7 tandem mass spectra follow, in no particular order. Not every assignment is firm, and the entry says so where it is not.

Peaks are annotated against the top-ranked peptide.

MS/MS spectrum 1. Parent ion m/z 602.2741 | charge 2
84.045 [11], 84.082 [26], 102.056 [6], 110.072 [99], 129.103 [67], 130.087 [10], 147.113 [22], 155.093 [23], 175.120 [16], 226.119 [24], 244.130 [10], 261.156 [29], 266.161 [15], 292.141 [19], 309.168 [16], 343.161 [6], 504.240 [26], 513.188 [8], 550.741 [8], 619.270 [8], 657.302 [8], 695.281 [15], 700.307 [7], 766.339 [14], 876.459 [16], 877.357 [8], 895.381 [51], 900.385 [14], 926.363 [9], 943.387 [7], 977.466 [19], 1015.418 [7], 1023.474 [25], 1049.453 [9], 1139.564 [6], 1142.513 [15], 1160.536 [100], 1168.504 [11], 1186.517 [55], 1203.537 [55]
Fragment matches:
* 84.045 = imm E-H2O
* 84.082 = imm K-NH3
* 102.056 = imm E
* 110.072 = imm H
* 129.103 = y1-H2O
* 130.087 = y1-NH3
* 147.113 = y1
* 244.130 = y2-NH3
* 261.156 = y2
* 292.141 = b2-NH3
* 309.168 = b2
* 504.240 = y5
* 619.270 = y6
* 700.307 = b5
* 766.339 = y7
* 895.381 = y8
* 926.363 = b8-NH3
* 943.387 = b8
* 1049.453 = y9-NH3
* 1203.537 = precursor
Candidates:
1) HK(carb)EFDGGENK - 0.45
2) (carb)-HKEFDGGENK - 0.40
3) anything else - 0.15
Too few site-determining ions to place the modification firmly.

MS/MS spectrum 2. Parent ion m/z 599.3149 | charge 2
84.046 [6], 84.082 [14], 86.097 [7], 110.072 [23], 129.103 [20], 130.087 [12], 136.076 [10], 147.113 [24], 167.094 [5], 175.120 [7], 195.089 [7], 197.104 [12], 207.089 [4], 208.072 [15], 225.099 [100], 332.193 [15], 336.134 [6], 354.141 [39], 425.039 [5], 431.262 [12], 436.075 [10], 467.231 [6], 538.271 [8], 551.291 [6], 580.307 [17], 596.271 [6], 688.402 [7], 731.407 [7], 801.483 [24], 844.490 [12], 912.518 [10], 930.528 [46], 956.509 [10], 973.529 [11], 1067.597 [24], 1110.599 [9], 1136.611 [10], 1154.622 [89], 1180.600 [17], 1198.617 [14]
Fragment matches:
* 84.046 = imm E-H2O
* 84.082 = imm K-NH3
* 86.097 = imm L/I
* 110.072 = imm H
* 129.103 = y1-H2O
* 130.087 = y1-NH3
* 147.113 = y1
* 197.104 = a2
* 207.089 = b2-H2O
* 225.099 = b2
* 332.193 = y3
* 336.134 = b3-H2O
* 354.141 = b3
* 431.262 = y4
* 467.231 = b4
* 596.271 = b5
* 731.407 = y6
* 844.490 = y7
* 956.509 = y8-NH3
* 973.529 = y8
* 1110.599 = y9
Candidates:
1) SHEIEK(carb)VGQK - 0.90
Theoretical neutral mass: 1196.6150 Da
From protein: Ketol-acid reductoisomerase (NADP(+)) (ilvC, A0ABD0BZR5)
Protein positions: 467-476

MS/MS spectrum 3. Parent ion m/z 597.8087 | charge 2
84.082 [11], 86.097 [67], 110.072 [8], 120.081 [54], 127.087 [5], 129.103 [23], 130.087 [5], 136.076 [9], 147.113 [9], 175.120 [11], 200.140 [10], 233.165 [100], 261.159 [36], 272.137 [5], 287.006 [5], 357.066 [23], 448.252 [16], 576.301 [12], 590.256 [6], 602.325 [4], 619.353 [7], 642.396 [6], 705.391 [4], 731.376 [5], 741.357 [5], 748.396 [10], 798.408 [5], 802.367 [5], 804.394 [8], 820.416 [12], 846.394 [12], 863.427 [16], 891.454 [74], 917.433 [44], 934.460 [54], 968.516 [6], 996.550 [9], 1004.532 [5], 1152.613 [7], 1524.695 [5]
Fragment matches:
* 86.097 = imm L/I
* 120.081 = imm F
* 175.120 = y1
* 233.165 = a2
* 261.159 = b2
* 448.252 = y4
* 602.325 = y5-NH3
* 619.353 = y5
* 731.376 = y6-NH3
* 748.396 = y6
* 846.394 = y7-NH3
* 863.427 = y7
* 917.433 = y8-NH3
* 934.460 = y8
Candidates:
1) FIADEK(carb)SVSR - 0.90
Theoretical neutral mass: 1193.6041 Da

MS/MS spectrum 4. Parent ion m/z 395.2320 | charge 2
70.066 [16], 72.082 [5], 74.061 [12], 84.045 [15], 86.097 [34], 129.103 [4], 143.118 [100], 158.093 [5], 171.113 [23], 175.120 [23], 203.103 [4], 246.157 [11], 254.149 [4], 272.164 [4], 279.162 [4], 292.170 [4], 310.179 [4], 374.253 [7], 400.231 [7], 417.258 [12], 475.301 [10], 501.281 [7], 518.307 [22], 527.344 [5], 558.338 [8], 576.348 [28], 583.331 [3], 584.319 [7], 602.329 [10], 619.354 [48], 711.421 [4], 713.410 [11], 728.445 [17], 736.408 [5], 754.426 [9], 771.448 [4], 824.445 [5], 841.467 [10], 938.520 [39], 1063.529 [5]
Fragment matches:
* 74.061 = imm T
* 86.097 = imm L/I
* 143.118 = a2
* 158.093 = y1-NH3
* 171.113 = b2
* 175.120 = y1
* 203.103 = int(TT)
* 246.157 = y2
* 254.149 = b3-H2O
* 272.164 = b3
* 310.179 = y5 2+
* 400.231 = y3-NH3
* 417.258 = y3
* 501.281 = y4-NH3
* 518.307 = y4
* 602.329 = y5-NH3
* 619.354 = y5
Candidates:
1) GLTTK(carb)AR - 0.90
Theoretical neutral mass: 788.4505 Da

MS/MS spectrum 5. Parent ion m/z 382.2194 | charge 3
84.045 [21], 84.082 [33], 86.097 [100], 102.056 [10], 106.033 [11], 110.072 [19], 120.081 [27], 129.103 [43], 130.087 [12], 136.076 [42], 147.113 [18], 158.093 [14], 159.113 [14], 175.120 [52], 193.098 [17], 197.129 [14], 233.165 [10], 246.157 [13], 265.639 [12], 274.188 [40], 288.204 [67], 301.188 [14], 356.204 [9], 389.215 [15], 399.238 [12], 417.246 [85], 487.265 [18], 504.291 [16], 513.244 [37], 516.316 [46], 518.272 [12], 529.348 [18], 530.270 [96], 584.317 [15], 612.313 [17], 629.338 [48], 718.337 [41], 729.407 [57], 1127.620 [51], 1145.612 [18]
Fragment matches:
* 84.045 = imm E-H2O
* 86.097 = imm L/I
* 102.056 = imm E
* 158.093 = y1-NH3
* 175.120 = y1
* 265.639 = b4 2+
* 288.204 = y2
* 399.238 = y3-H2O
* 417.246 = y3
* 513.244 = b4-NH3
* 516.316 = y4
* 530.270 = b4
* 612.313 = b5-NH3
* 629.338 = b5
Candidates:
1) K(carb)RSDVVEIR - 0.75
2) (carb)-KRSDVVEIR - 0.05
3) anything else - 0.20
Too few site-determining ions to place the modification firmly.

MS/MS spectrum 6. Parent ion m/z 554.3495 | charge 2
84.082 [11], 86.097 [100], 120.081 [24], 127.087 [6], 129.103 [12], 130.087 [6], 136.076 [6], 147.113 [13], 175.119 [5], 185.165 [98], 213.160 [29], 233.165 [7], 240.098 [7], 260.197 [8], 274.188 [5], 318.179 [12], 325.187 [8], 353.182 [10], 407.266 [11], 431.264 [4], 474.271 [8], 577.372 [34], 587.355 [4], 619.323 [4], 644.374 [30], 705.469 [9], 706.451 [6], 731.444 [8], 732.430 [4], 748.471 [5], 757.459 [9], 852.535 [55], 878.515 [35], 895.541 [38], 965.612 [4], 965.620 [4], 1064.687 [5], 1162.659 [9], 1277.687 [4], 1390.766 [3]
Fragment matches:
* 84.082 = imm K-NH3
* 86.097 = imm L/I
* 120.081 = imm F
* 129.103 = y1-H2O
* 130.087 = y1-NH3
* 147.113 = y1
* 185.165 = a2
* 213.160 = b2
* 260.197 = y2
* 318.179 = int(GLF)
* 407.266 = y3
* 431.264 = int(GLFI)
* 577.372 = y5
* 731.444 = y6-NH3
* 748.471 = y6
* 878.515 = y7-NH3
* 895.541 = y7
Candidates:
1) VIFK(carb)GLFIK - 0.90
Theoretical neutral mass: 1106.6852 Da
From protein: L-threonine 3-dehydrogenase (tdh, A0A157GTI6)
Protein positions: 276-284

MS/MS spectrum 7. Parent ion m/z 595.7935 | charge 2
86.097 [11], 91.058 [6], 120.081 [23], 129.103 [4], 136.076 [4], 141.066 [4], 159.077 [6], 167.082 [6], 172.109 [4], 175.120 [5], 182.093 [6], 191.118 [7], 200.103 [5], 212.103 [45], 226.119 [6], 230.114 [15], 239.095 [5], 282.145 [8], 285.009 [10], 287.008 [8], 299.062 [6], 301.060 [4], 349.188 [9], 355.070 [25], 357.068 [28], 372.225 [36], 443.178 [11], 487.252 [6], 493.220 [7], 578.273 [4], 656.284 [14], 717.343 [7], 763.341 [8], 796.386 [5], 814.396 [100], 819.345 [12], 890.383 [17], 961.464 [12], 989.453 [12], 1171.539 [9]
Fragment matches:
* 120.081 = imm F
* 129.103 = y1-H2O
* 141.066 = b2-H2O
* 159.077 = b2
* 212.103 = b3-H2O
* 226.119 = int(PQ)
* 230.114 = b3
* 372.225 = y3
* 443.178 = int(PTED)
* 487.252 = y4
* 717.343 = y6
* 796.386 = y7-H2O
* 814.396 = y7
* 961.464 = y8
Candidates:
1) ASAFPTEDPQK - 0.90
Theoretical neutral mass: 1189.5615 Da

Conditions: Source organism: Enterobacter cloacae. Peptides were generated by digestion with trypsin. Acquisition instrument: Q Exactive Plus. Where isotope peaks gave a fragment's charge, it was converted to its singly charged m/z.